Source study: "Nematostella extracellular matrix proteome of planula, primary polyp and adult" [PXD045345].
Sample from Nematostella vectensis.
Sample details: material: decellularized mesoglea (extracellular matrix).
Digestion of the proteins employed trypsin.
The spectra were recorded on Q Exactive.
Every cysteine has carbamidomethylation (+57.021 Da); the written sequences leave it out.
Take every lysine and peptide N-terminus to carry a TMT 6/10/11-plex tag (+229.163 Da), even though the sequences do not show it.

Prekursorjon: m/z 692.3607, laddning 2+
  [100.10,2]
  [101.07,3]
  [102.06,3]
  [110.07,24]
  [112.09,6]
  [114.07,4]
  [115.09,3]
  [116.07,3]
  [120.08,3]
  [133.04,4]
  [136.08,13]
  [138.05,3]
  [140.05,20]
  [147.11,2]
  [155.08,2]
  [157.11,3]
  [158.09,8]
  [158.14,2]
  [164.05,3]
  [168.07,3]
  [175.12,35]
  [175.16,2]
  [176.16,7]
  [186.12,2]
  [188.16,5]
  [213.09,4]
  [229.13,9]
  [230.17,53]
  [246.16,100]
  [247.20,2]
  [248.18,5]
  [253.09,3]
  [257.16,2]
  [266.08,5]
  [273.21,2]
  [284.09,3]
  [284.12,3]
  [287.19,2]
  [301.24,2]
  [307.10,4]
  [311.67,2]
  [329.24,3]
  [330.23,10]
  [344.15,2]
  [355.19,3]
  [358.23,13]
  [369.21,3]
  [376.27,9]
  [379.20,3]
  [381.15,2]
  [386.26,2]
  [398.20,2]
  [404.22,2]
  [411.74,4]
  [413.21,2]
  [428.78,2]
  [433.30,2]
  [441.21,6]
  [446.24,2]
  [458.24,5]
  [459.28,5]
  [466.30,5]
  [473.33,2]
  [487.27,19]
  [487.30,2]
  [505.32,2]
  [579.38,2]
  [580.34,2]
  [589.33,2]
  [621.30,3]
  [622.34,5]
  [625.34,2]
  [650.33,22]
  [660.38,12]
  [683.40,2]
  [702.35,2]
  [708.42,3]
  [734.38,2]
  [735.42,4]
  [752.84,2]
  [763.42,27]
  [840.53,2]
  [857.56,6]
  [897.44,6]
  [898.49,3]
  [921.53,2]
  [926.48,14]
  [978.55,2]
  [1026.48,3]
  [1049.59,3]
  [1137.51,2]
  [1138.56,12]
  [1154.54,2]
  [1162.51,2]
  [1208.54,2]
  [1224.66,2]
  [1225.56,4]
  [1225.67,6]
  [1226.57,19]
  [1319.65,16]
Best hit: QEYLYPDAR - 99%
Modified residues: only the fixed ones
Molecular formula: C60[13C]4H95N14[15N]O19
Calculated mass: 1382.7033 Da
Matched intensity: 59%
Bond coverage: 7 of 8
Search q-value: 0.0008
From protein: Calcium uniporter protein (NEMVEDRAFT_v1g227549, A7SWC7)
Peak identities: y2 246.16 | tag ion 230.17 | y1 175.12 | b4 763.42 | b3 650.33 | b2 487.27 | b5 926.48 | b1 358.23 | imm(Y) 136.08 | b7 1138.56 | a1 330.23 | y2-NH3 229.13 | y1-NH3 158.09 | imm(R-NH3) 112.09 | y4-NH3 441.21 | y7 897.44 | a3 622.34 | a2 459.28 | y4 458.24 | int. PD 213.09 | a4 735.42 | imm(E) 102.06 | int. PDA 284.12 | a5 898.49 | y8 1026.48 | y1-H2O 157.11 | imm(Q) 101.07 | y5 621.30 | y6 734.38 | y3-NH3 344.15